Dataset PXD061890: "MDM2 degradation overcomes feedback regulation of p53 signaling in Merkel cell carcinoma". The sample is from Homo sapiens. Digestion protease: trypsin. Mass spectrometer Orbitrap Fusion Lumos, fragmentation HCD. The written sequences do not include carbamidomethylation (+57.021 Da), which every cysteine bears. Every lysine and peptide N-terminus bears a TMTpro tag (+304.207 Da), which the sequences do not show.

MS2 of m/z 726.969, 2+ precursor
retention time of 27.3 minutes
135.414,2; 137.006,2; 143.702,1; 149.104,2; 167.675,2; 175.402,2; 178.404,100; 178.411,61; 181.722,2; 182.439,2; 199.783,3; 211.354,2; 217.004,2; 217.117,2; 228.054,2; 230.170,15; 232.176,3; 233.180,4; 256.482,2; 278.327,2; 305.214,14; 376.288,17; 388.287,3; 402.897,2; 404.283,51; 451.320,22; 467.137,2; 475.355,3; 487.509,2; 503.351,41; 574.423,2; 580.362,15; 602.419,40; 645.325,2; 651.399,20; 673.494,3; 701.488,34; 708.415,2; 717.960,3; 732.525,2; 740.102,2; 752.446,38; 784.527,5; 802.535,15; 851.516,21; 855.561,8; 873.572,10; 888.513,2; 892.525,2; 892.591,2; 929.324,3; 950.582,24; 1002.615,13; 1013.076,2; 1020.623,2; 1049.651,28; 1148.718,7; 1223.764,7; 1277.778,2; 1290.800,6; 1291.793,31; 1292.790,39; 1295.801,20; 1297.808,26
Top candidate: VVVVTAEK
Conf.: 0.99
Modifications: only the fixed ones
Chemical formula: C54[13C]14H119N11[15N]4O18
Calculated monoisotopic mass: 1451.9209 Da
Cleavages seen: 7 of 7
Source protein: Serine/threonine-protein phosphatase CPPED1 (CPPED1, Q9BRF8)
Residues: 280-287
Protein's organism: Homo sapiens
Order not shown by the fragments: none
Ions assigned: y1+ at 451.320, y2+ at 580.362, y3+ at 651.399, y4+ at 752.446, y5+ at 851.516, y6+ at 950.582, y7+ at 1049.651, b1+ at 404.283, b2+ at 503.351, b3+ at 602.419, b4+ at 701.488, b5+ at 802.535, b6+ at 873.572, b7+ at 1002.615, b5-H2O+ at 784.527, b6-H2O+ at 855.561, a1+ at 376.288, a2+ at 475.355, a3+ at 574.423, a4+ at 673.494, precursor-H2O++ at 717.960, cleaved tag at 305.214